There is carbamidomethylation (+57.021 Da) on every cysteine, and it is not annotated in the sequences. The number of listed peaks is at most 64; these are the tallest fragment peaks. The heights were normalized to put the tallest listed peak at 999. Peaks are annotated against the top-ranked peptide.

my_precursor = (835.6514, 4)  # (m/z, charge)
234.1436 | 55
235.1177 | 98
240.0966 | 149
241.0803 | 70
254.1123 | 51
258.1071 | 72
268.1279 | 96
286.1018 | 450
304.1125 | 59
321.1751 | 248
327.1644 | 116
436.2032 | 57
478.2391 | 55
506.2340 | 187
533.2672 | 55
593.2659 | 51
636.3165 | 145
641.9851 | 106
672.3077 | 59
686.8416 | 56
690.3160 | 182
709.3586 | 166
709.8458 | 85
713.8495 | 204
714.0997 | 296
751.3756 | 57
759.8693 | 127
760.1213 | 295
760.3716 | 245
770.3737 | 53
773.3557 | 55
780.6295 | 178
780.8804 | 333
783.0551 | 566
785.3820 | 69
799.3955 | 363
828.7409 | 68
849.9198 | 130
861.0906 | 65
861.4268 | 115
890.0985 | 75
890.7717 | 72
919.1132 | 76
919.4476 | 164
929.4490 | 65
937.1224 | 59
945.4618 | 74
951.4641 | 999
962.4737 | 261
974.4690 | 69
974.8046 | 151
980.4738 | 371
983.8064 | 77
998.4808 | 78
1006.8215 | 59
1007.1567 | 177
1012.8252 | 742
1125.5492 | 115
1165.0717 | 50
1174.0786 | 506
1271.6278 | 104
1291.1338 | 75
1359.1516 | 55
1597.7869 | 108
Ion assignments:
- y2, 234.1436
- y3, 321.1751
- y4, 436.2032
- y12, 1271.6278
- y12(2+), 636.3165
- y13(2+), 686.8416
- y15, 1597.7869
- y15(2+), 799.3955
- y15(3+), 533.2672
- y16(2+), 849.9198
- y18(2+), 962.4737
- y18(3+), 641.9851
- y21(2+), 1125.5492
- y22(2+), 1174.0786
- y22(3+), 783.0551
- y23(3+), 828.7409
- y24(2+), 1291.1338
- y24(3+), 861.0906
- y25(3+), 890.0985
- y26(3+), 919.1132
- y27(3+), 951.4641
- y28(3+), 980.4738
- y29(3+), 1012.8252
- y29(4+), 759.8693
- b3, 304.1125
- y22-H2O(2+), 1165.0717
- b3-H2O, 286.1018
- int. PH, 235.1177
- int. PQT, 327.1644
- int. PSSPH, 506.2340
- y29(4+)+i, 760.1213
- y29(4+)+2i, 760.3716
- y24(3+)+i, 861.4268
- y26(3+)+i, 919.4476
Peptide: DSTPSPSSPHPPQTPQTPQTPQRPAQSADSSK (prob. 0.99)
Elemental formula: C139H219N43O53
Precursor mass error: +0.0 ppm
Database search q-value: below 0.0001
Protein's organism: Sparus aurata
Neutral mass: 3338.576 Da

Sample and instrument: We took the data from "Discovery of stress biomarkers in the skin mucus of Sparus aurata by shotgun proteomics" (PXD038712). Taxonomy: Sparus aurata. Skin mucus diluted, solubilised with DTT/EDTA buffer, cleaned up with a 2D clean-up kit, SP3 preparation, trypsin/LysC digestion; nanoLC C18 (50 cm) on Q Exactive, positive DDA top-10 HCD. Conditions of this sample: material: skin mucus; treatment: hypoxia. The proteins had been digested by trypsin. Data were collected on Q Exactive.